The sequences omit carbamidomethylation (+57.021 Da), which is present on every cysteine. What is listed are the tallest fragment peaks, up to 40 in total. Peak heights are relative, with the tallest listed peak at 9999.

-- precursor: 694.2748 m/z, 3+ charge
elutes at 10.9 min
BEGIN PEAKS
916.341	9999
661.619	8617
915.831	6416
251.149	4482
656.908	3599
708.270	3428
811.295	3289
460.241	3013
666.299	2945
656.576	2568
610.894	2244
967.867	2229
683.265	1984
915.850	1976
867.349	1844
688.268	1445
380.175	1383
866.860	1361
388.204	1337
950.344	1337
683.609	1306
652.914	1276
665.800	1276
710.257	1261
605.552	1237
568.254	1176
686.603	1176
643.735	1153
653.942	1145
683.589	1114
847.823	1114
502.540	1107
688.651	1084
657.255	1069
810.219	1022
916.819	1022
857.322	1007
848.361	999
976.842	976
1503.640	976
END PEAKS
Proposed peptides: {"LHHYDERS[+79.9663]DGESDSPEK": "highly likely"}
Backbone bonds with an ion: 7 of 16
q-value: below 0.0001
Order not shown by the fragments: L1-H2, Y4-D5, E6-D9, G10-E11, S12-D13, S14-E16
Peak labels:
ion	m/z
b2	251.149
b3	388.204
y4	460.241
b9-H3PO4 2+	568.254
y15 3+	610.894
parent-H3PO4 3+	661.619
b5	666.299
parent-H2O 3+	688.268
y12 2+	708.270
b11 2+	710.257
b13 2+	811.295
y8	848.361
y15-H3PO4 2+	866.860
y15 2+	915.850
b16 2+	967.867

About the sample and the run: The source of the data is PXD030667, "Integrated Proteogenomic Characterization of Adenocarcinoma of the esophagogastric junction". Source organism: Homo sapiens. Digestion of the proteins employed trypsin. Acquired on autoflex.